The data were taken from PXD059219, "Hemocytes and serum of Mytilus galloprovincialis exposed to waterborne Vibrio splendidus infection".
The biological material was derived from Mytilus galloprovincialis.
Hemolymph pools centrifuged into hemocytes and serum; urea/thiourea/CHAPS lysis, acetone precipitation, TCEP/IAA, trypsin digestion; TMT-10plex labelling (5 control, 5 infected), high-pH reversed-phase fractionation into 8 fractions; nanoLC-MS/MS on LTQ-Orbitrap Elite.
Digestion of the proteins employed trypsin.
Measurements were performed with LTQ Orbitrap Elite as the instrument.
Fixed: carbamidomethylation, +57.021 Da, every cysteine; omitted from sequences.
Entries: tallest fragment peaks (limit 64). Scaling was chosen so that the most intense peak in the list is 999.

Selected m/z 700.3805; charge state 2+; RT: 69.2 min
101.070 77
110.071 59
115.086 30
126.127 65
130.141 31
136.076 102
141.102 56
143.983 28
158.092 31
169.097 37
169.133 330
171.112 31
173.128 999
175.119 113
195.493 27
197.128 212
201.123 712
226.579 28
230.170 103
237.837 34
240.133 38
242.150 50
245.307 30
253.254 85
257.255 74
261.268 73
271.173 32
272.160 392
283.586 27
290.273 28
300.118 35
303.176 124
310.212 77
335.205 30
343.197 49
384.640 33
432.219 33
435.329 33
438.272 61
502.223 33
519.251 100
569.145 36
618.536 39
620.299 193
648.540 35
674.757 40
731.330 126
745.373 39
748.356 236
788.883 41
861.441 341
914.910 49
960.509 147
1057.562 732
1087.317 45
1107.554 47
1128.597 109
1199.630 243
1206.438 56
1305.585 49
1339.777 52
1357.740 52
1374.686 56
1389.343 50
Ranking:
1) TVAAPVLQTSEAGR: confident
Chemical formula: C59H102N18O21; Precursor error: -0.2 ppm; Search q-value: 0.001; Taxon: Mytilus galloprovincialis; Stretches of unproven order: T1-V2, A12-G13
Matched peaks:
ion	m/z
a(2)	173.128
y(10)	1057.562
b(2)	201.123
b(3)	272.160
y(8)	861.441
internal PV-CO	169.133
y(12)	1199.630
y(7)	748.356
internal PV	197.128
y(6)	620.299
y(9)	960.509
y(7)-NH3	731.330
y(3)	303.176
y(1)	175.119
y(11)	1128.597
y(5)	519.251
internal PVL	310.212
immonium Q	101.070
internal PVLQ	438.272
internal AP-CO	141.102
internal LQ	242.150
b(4)	343.197
internal AAP	240.133
internal AP	169.097
y(5)-NH3	502.223
y(4)	432.219
y(1)-NH3	158.092
internal VA	171.112